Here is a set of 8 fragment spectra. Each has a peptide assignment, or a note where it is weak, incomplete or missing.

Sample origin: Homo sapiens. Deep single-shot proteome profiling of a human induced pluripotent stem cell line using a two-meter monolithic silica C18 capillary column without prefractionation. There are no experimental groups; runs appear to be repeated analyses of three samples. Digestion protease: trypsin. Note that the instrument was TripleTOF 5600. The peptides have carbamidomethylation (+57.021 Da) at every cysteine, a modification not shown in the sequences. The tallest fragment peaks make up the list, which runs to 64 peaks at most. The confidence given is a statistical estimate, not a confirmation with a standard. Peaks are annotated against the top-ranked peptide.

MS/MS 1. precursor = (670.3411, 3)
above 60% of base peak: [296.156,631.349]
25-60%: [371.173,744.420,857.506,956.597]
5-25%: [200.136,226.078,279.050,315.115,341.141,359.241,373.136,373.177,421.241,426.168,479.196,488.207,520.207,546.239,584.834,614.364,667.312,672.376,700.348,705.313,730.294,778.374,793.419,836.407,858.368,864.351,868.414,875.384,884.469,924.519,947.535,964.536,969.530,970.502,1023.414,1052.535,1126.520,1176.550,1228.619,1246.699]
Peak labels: 296.16 b3; 359.24 y3; 631.35 y6; 667.31 b7; 744.42 y7; 793.42 y14^2; 857.51 y8; 956.60 y9; 1228.62 y11-NH3
Suggested sequence: (pyro)-QLAAGWGPCEVLLSNALAR
Estimated probability: 90%
Elemental formula: C89H141N25O26S
Theoretical neutral mass: 2008.0200 Da
Precursor error: -9.2 ppm
Bonds covered: 8 of 18

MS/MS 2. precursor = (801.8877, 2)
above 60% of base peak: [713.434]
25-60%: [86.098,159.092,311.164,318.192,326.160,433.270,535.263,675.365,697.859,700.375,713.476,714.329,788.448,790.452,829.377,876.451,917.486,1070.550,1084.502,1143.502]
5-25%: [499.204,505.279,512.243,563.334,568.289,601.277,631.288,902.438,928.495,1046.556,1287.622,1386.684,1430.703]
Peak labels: 86.10 Imm-L/I; 714.33 b7; 829.38 b8; 1287.62 y12
Suggested sequence: SLDLGNNDLQDDGVK
Estimated probability: 60%

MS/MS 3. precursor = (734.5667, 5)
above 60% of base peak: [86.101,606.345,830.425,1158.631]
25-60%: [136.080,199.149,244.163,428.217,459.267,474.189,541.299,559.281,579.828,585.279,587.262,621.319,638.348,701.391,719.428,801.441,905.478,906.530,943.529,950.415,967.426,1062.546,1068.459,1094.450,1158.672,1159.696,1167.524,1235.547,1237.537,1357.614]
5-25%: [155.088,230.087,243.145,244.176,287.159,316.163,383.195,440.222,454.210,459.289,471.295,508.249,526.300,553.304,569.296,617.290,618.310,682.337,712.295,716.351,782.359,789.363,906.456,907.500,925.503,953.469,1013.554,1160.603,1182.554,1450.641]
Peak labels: 244.16 y2; 428.22 b4; 471.30 y4; 508.25 b5-NH3; 621.32 b6-NH3; 638.35 b6; 701.39 y6; 830.43 y7; 925.50 y8-H2O
Suggested sequence: VVDNPIYLSDMGAALTGAESHELQDVLEETNIPK
Estimated probability: 60%

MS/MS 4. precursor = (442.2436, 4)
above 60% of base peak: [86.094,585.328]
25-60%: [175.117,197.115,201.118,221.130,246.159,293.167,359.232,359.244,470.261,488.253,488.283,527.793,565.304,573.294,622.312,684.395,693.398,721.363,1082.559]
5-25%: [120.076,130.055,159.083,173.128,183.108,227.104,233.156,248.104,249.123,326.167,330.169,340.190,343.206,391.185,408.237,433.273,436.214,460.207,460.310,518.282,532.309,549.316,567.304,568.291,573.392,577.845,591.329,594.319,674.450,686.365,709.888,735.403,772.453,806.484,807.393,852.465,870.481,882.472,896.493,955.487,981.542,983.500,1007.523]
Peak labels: 86.09 Imm-L/I; 173.13 a2; 175.12 y1; 183.11 b2-H2O; 201.12 b2; 246.16 y2; 293.17 y5^2; 326.17 internal VPE; 359.24 y3; 470.26 y4-H2O; 488.28 y4; 518.28 b5; 568.29 y9^2; 585.33 y5; 591.33 b10^2; 684.40 y6; 709.89 y12^2; 852.47 y7-H2O; 870.48 y7; 896.49 b8; 1007.52 y8; 1082.56 b9
Suggested sequence: VTFLGLQHWVPELAR
Estimated probability: 99%
Elemental formula: C84H128N22O20
Theoretical neutral mass: 1764.9675 Da
Precursor error: -12.6 ppm
Bonds covered: 12 of 14

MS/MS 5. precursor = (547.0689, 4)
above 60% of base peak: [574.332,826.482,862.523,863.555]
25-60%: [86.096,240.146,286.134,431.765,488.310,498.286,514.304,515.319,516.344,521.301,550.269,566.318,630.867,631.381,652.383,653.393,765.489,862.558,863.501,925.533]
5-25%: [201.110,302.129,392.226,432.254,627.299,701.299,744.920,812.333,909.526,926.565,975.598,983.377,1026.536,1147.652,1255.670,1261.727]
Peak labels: 86.10 Imm-L/I; 431.77 y7^2; 488.31 y8^2; 574.33 y10^2; 630.87 y11^2; 652.38 y5; 744.92 y13^2; 826.48 b8; 862.52 y7; 925.53 b9; 975.60 y8; 1147.65 y10
Suggested sequence: LAQTLGLEVLGDIPLHLNIR
Estimated probability: 90%
Elemental formula: C99H169N27O28
Theoretical neutral mass: 2184.2630 Da
Precursor error: -7.6 ppm
Bonds covered: 7 of 19

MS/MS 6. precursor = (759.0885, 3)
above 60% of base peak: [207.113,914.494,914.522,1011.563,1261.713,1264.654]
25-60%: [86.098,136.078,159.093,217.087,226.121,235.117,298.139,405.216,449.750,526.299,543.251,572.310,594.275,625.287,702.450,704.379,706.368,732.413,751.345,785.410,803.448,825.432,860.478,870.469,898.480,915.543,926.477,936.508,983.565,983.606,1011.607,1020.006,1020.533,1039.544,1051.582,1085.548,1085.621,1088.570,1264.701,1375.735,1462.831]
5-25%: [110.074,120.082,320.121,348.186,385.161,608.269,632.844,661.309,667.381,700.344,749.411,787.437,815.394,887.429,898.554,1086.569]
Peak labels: 86.10 Imm-L/I; 136.08 Imm-Y; 159.09 Imm-W; 449.75 b8^2; 608.27 y4-NH3; 625.29 y4; 632.84 y10^2; 785.41 b7; 898.48 b8; 926.48 y7; 1011.56 b9; 1039.54 y8; 1264.65 y10
Suggested sequence: RLAACVNLIPQITSIYEWK
Estimated probability: 90%
Elemental formula: C104H167N27O28S
Theoretical neutral mass: 2274.2195 Da
Precursor error: +10.6 ppm
Bonds covered: 6 of 18

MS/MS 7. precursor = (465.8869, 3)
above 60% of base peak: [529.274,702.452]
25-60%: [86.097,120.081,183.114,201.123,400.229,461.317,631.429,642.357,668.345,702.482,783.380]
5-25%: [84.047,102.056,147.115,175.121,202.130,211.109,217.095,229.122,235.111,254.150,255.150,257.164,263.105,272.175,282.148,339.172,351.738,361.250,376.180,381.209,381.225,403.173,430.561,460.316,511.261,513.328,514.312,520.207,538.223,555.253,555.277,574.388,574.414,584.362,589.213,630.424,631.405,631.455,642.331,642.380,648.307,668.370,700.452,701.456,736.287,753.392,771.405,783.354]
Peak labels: 86.10 Imm-L/I; 102.06 Imm-E; 120.08 Imm-F; 175.12 y1; 255.15 y2-NH3; 272.18 y2; 400.23 y3; 511.26 y4-H2O; 520.21 b5-H2O; 529.27 y4; 538.22 b5; 642.36 y5; 736.29 b7-H2O; 753.39 y6-H2O; 771.41 y6
Suggested sequence: SSTDFSELEQPR
Estimated probability: 99%
Elemental formula: C58H90N16O24
Theoretical neutral mass: 1394.6314 Da
Precursor error: +5.4 ppm
Bonds covered: 7 of 11

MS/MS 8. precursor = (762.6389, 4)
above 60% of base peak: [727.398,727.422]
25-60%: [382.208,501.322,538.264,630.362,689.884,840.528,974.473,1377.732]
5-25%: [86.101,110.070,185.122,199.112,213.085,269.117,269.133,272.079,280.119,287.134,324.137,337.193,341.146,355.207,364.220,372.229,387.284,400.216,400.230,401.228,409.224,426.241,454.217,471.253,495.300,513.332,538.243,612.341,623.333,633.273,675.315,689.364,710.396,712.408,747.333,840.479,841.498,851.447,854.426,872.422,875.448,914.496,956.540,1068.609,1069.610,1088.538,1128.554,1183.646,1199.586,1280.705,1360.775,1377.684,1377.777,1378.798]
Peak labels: 110.07 Imm-H; 287.13 internal GGTA; 341.15 internal PEN; 355.21 y6-H2O^2; 382.21 b5-H2O; 400.22 b5; 495.30 b6-H2O; 501.32 y4; 612.34 y5-H2O; 630.36 y5; 689.36 y12^2; 710.40 y6-NH3; 712.41 b8; 727.40 y6; 840.48 y7; 854.43 b9-H2O; 872.42 b9; 1068.61 y9; 1088.54 y19^2; 1183.65 y10; 1280.71 y11; 1377.73 y12
Suggested sequence: LGGTALAQCFSQLGEHPPDLDLPENLVR
Estimated probability: 90%
Elemental formula: C133H211N37O43S
Theoretical neutral mass: 3046.5182 Da
Precursor error: +2.7 ppm
Bonds covered: 11 of 27